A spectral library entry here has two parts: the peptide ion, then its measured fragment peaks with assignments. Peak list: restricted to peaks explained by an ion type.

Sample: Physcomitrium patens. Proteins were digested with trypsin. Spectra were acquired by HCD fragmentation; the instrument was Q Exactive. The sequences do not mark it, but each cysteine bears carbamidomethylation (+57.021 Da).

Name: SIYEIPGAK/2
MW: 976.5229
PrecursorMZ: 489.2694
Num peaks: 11
129.1024 7 y1-H2O
136.0757 36 Y immonium
173.1284 100 a2
201.1233 15 b2
226.1191 5 internal-PGA
275.1717 5 y3
293.1122 14 internal-YE
372.2248 62 y4
485.3086 13 y5
614.3515 9 y6
777.4165 28 y7
Match confidence: very high, 99%